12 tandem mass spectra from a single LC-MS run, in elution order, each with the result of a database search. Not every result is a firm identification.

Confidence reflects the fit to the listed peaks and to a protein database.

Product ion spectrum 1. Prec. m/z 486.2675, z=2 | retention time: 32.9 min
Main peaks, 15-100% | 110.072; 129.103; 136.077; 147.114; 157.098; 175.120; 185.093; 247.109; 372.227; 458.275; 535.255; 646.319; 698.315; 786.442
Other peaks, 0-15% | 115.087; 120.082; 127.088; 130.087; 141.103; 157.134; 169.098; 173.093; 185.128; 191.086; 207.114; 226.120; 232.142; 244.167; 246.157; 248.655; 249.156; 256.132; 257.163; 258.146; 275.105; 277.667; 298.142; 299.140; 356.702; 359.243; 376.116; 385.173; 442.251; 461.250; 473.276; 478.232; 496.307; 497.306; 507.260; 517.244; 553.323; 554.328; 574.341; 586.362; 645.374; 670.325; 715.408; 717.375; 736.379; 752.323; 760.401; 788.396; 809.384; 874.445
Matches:
1) SPAEITPQK selected as M+1 [firm, 99%]
Modifications: none
Calculated monoisotopic mass: 969.5131 Da
Bonds covered: 7 of 8
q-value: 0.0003
Marked peaks: 147.114 [y1], 372.227 [y3], 473.276 [y4], 586.362 [y5], 715.408 [y6], 786.442 [y7], 442.251 [y8 2+], 185.093 [b2], 256.132 [b3], 385.173 [b4], 129.103 [y1-H2O], 130.087 [y1-NH3], 257.163 [y2-H2O], 258.146 [y2-NH3], 157.098 [a2], 298.142 [int(PAE)]

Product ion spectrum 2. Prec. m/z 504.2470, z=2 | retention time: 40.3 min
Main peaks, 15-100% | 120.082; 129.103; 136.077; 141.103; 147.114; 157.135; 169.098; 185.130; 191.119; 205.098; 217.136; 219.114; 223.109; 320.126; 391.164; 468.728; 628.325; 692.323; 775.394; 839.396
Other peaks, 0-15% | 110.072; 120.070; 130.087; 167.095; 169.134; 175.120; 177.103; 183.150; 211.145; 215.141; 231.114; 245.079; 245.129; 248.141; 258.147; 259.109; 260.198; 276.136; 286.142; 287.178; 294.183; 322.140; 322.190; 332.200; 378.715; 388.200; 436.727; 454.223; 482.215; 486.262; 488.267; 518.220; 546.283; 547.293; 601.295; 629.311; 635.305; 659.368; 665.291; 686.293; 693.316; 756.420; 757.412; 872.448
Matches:
1) APFGM(+15.99)H(+57.02)FK [fair, 75%]
Marked peaks: 147.114 [y1], 294.183 [y2], 488.267 [y3], 635.305 [y4], 692.323 [y5], 839.396 [y6], 468.728 [y7 2+], 169.098 [b2], 129.103 [y1-H2O], 130.087 [y1-NH3], 628.325 [y5-CH4SO], 775.394 [y6-CH4SO], 872.448 [y7-CH4SO], 436.727 [y7-CH4SO 2+], 141.103 [a2], 110.072 [immonium H], 120.082 [immonium F]

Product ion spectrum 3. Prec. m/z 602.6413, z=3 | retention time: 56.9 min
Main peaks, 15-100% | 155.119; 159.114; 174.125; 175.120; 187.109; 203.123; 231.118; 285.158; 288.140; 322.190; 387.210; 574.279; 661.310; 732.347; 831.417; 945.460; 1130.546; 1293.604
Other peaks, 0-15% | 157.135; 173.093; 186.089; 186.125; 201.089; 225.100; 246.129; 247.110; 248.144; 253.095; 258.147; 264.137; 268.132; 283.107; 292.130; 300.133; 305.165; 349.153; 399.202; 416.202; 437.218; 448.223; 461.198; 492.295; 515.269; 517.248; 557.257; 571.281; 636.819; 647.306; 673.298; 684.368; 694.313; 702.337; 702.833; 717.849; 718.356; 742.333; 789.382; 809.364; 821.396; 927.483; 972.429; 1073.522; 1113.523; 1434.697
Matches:
1) SVAIYSEQDKLQMHR selected as M+1 [fair, 75%]
Marked peaks: 175.120 [y1], 571.281 [y4], 684.368 [y5], 927.483 [y7], 1434.697 [y11], 717.849 [y11 2+], 187.109 [b2], 258.147 [b3], 159.114 [a2], 718.356 [y11 2+ 13C]

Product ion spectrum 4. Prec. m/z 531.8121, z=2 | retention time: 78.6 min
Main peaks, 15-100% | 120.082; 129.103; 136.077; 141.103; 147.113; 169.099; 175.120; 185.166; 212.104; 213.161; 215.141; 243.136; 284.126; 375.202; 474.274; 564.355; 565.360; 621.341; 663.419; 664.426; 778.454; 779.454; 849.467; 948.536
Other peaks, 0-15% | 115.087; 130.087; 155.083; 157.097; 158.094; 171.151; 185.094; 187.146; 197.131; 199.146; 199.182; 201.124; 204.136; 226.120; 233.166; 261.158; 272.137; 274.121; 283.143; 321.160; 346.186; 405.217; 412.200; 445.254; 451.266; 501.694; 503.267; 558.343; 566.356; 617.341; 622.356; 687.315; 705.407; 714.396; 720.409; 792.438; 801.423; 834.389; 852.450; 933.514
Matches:
1) IVGSFLVGNR selected as M+1 [firm, 99%]
Modifications: none
Calculated monoisotopic mass: 1060.6029 Da
Bonds covered: 8 of 9
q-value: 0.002
Marked peaks: 175.120 [y1], 346.186 [y3], 445.254 [y4], 558.343 [y5], 705.407 [y6], 792.438 [y7], 849.467 [y8], 948.536 [y9], 213.161 [b2], 158.094 [y1-NH3], 272.137 [y2-NH3], 185.166 [a2], 405.217 [int(GSFL)], 120.082 [immonium F]

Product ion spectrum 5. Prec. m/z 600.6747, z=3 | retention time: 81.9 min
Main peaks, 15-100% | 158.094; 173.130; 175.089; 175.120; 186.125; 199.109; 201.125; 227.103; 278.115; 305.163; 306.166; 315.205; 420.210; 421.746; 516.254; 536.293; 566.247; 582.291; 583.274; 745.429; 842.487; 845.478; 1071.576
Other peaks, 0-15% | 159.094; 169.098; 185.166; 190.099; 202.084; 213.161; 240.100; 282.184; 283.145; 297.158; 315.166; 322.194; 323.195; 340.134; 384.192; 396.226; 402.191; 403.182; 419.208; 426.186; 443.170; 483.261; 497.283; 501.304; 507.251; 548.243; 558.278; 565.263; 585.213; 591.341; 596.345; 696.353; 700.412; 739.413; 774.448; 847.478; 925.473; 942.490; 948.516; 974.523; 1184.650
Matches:
1) LSNVTVIPEAGDDVLKK selected as M+2 [good, 90%]
Modifications: none
Calculated monoisotopic mass: 1796.9884 Da
Bonds covered: 7 of 16
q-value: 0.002
Marked peaks: 774.448 [y7], 845.478 [y8], 974.523 [y9], 1071.576 [y10], 536.293 [y10 2+], 1184.650 [y11], 201.125 [b2], 315.166 [b3], 297.158 [b3-H2O], 396.226 [b4-H2O], 497.283 [b5-H2O], 596.345 [b6-H2O], 173.130 [a2]

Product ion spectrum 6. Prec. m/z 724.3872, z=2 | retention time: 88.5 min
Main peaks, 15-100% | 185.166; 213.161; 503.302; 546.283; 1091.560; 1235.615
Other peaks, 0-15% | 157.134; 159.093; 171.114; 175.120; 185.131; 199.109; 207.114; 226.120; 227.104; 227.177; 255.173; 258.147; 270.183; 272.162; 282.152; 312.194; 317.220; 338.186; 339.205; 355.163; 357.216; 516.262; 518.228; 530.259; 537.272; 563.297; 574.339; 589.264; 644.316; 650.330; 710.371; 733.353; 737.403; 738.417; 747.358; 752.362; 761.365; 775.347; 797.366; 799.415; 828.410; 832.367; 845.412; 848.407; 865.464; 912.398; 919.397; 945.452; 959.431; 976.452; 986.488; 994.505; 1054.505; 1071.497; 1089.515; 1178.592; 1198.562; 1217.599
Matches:
1) VIGSPEQYAWGIK [fair, 75%]
Marked peaks: 317.220 [y3], 503.302 [y4], 574.339 [y5], 737.403 [y6], 865.464 [y7], 994.505 [y8], 1091.560 [y9], 546.283 [y9 2+], 1178.592 [y10], 1235.615 [y11], 213.161 [b2], 270.183 [b3], 357.216 [b4], 537.272 [y9-H2O 2+], 1217.599 [y11-H2O], 339.205 [b4-H2O], 185.166 [a2], 171.114 [int(IG)], 199.109 [int(PE-CO)], 227.104 [int(PE)], 258.147 [int(IGS)], 355.163 [int(PEQ)], 518.228 [int(PEQY)], 589.264 [int(PEQYA)], 775.347 [int(PEQYAW)], 159.093 [immonium W]

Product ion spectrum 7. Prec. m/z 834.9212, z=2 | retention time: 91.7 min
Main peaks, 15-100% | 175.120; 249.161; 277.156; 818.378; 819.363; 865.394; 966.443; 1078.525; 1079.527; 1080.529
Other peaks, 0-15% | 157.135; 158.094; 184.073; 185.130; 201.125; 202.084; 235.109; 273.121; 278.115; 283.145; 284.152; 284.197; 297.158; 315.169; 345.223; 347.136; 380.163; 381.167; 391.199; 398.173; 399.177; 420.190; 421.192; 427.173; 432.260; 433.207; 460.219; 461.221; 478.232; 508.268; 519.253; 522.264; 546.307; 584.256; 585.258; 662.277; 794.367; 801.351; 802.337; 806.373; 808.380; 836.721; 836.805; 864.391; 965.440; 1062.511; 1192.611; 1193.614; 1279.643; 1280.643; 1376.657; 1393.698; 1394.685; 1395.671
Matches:
1) LYNSILTGD(-18.01)YDSAVR [tentative, 45%]
2) LYNSILTGDYD(-18.01)SAVR [tentative, 45%]
Too few site-determining ions to place the modification firmly.
Marked peaks under the best match: 175.120 [y1], 345.223 [y3], 432.260 [y4], 864.391 [y8], 965.440 [y9], 1078.525 [y10], 277.156 [b2], 391.199 [b3], 478.232 [b4], 158.094 [y1-NH3], 460.219 [b4-H2O], 249.161 [a2], 297.158 [int(NSI-H2O)], 315.169 [int(NSI)]

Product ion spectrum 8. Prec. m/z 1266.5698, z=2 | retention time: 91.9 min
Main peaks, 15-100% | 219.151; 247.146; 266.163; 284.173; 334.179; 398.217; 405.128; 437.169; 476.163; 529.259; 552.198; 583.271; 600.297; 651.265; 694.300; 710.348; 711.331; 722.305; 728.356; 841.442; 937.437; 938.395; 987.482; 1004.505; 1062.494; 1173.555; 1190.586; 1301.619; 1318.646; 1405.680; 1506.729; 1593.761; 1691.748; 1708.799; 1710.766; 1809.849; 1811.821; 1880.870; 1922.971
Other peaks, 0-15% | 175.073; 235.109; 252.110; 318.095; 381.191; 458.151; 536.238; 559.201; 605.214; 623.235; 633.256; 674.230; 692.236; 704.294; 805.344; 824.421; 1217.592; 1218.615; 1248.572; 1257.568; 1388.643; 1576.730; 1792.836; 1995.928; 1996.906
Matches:
1) VFSSDDATDSTSQWYLQAMNHK selected as M+1 [firm, 99%]
Modifications: none
Calculated monoisotopic mass: 2530.1071 Da
Bonds covered: 18 of 21
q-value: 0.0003
Marked peaks: 284.173 [y2], 398.217 [y3], 529.259 [y4], 600.297 [y5], 728.356 [y6], 841.442 [y7], 1004.505 [y8], 1190.586 [y9], 1318.646 [y10], 1405.680 [y11], 1506.729 [y12], 1593.761 [y13], 1708.799 [y14], 1809.849 [y15], 1880.870 [y16], 247.146 [b2], 334.179 [b3], 536.238 [b5], 651.265 [b6], 722.305 [b7], 266.163 [y2-H2O], 381.191 [y3-NH3], 583.271 [y5-NH3], 711.331 [y6-NH3], 824.421 [y7-NH3], 987.482 [y8-NH3], 1173.555 [y9-NH3], 1301.619 [y10-NH3], 1388.643 [y11-NH3], 1576.730 [y13-NH3], 1691.748 [y14-NH3], 633.256 [b6-H2O], 704.294 [b7-H2O], 805.344 [b8-H2O], 219.151 [a2], 1257.568 [precursor-NH3 2+], 175.073 [int(SS)], 235.109 [int(FS)], 252.110 [int(NH)], 318.095 [int(SDD)], 405.128 [int(SSDD)], 437.169 [int(FSSD)]

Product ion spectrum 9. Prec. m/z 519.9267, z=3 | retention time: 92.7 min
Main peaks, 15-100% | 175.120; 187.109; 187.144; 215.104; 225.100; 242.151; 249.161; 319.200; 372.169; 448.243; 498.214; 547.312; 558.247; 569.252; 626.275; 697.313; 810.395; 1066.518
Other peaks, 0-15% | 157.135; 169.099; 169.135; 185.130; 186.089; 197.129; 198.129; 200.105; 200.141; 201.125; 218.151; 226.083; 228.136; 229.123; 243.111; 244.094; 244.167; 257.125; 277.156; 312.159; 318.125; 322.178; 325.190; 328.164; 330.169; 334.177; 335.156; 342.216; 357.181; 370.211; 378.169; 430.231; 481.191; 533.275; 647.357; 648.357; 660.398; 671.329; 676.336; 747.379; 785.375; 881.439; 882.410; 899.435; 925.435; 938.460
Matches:
1) DVYLGAGALAGAYC(+57.02)R selected as M+1 [firm, 99%]
Modifications: carbamidomethylation on C14
Calculated monoisotopic mass: 1555.7453 Da
Bonds covered: 12 of 14
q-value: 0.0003
Marked peaks: 175.120 [y1], 335.156 [y2], 498.214 [y3], 569.252 [y4], 626.275 [y5], 697.313 [y6], 810.395 [y7], 881.439 [y8], 938.460 [y9], 1066.518 [y11], 215.104 [b2], 378.169 [b3], 676.336 [b7], 747.379 [b8], 318.125 [y2-NH3], 481.191 [y3-NH3], 187.109 [a2], 157.135 [int(AL-CO)], 185.130 [int(AL)], 186.089 [int(GAG)], 200.105 [int(AGA)], 242.151 [int(LGA)], 249.161 [int(YL-CO)], 257.125 [int(GAGA)], 277.156 [int(YL)], 334.177 [int(YLG)]

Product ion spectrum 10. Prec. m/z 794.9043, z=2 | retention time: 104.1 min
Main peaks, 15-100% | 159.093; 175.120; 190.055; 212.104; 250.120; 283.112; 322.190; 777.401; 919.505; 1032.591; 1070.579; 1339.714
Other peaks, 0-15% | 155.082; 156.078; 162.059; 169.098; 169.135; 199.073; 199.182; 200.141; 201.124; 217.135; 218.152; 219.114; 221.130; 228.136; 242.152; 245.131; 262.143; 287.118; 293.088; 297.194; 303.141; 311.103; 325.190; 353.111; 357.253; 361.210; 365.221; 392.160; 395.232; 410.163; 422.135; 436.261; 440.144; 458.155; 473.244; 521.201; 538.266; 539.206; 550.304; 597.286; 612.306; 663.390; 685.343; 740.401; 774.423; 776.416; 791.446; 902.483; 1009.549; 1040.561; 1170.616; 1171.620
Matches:
1) D(-18.01)GSESVLQQLNAFAK [tentative, 45%]
2) DGS(-18.01)ESVLQQLNAFAK [speculative, 25%]
3) DGSE(-18.01)SVLQQLNAFAK [speculative, 20%]
Too few site-determining ions to place the modification firmly.
Marked peaks under the best match: 218.152 [y2], 365.221 [y3], 436.261 [y4], 550.304 [y5], 663.390 [y6], 791.446 [y7], 919.505 [y8], 1032.591 [y9], 458.155 [b5], 200.141 [y2-H2O], 201.124 [y2-NH3], 774.423 [y7-NH3], 902.483 [y8-NH3], 353.111 [b4-H2O], 440.144 [b5-H2O]

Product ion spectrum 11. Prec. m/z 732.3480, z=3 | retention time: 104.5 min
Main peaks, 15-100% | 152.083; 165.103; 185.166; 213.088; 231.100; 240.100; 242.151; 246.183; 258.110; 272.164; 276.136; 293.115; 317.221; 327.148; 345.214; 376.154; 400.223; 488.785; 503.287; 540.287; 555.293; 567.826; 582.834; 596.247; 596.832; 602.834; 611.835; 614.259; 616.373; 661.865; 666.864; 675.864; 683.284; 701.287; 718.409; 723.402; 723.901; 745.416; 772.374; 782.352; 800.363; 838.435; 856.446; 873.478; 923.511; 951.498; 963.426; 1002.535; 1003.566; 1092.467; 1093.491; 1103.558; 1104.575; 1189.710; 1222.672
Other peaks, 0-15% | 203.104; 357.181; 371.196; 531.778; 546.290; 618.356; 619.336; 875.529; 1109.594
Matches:
1) (+42.01)-HFDTASVYETEQEIGEAVK [tentative, 60%]
Marked peaks: 246.183 [y2], 317.221 [y3], 503.287 [y5], 616.373 [y6], 745.416 [y7], 873.478 [y8], 1002.535 [y9], 1103.558 [y10], 327.148 [b2], 614.259 [b5], 701.287 [b6], 800.363 [b7], 963.426 [b8], 1092.467 [b9], 856.446 [y8-NH3], 596.247 [b5-H2O], 683.284 [b6-H2O], 782.352 [b7-H2O], 152.083 [a1], 203.104 [int(ET-CO)], 213.088 [int(ET-H2O)], 231.100 [int(ET)], 240.100 [int(EQ-H2O)], 258.110 [int(EQ)], 293.115 [int(YE)], 357.181 [int(GEAV)], 371.196 [int(QEI)]

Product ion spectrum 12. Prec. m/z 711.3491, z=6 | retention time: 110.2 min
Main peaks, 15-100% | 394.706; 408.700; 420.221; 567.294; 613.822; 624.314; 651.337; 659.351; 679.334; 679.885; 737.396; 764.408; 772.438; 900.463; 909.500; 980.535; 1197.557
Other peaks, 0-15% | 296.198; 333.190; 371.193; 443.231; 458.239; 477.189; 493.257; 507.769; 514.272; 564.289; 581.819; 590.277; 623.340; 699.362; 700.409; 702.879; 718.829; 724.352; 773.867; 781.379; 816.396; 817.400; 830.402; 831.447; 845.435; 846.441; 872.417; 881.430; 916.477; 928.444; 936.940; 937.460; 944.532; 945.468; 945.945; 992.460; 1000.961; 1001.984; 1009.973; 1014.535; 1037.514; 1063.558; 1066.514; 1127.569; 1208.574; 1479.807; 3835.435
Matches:
1) HLNQWHVVC(+57.02)EDKLTIEQIEQEANHIC(+57.02)HYLGFSSAR selected as M+1 [firm, 98%]
Modifications: carbamidomethylation on C9 and carbamidomethylation on C26
Calculated monoisotopic mass: 4261.0222 Da
Bonds covered: 22 of 34
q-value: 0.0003
Marked peaks: 333.190 [y3], 420.221 [y4], 567.294 [y5], 624.314 [y6], 737.396 [y7], 900.463 [y8], 1037.514 [y9], 1197.557 [y10], 724.352 [y12 2+], 781.379 [y13 2+], 881.430 [y15 2+], 1009.973 [y17 2+], 1066.514 [y18 2+], 493.257 [b4], 679.334 [b5], 816.396 [b6], 408.700 [b6 2+], 458.239 [b7 2+], 1014.535 [b8], 507.769 [b8 2+], 773.867 [b12 2+], 830.402 [b13 2+], 937.460 [b15 2+], 1001.984 [b16 2+], 590.277 [y10-H2O 2+], 936.940 [y16-NH3 2+], 1000.961 [y17-H2O 2+], 872.417 [b14-NH3 2+], 651.337 [a5], 371.193 [int(IEQ)], 817.400 [b6 13C]

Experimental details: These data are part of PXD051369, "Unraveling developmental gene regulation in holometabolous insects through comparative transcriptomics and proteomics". Origin (species): Bombyx mori. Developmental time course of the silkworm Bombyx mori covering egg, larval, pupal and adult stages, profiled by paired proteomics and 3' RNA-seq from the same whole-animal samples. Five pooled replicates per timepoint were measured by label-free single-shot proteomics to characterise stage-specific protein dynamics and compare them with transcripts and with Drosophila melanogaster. Cryo-milled whole animals lysed in LDS/DTT, short NuPAGE gel run, in-gel trypsin digestion, C18 StageTips; 50 cm C18 nanoLC, Orbitrap Exploris 480, positive mode, top-20 DDA; MaxQuant LFQ. Sample conditions: material: whole animal; time: egg, freshly laid (white); stage: egg. Proteins were digested with trypsin. The instrument in this experiment was Orbitrap Exploris 480; ions were fragmented by HCD.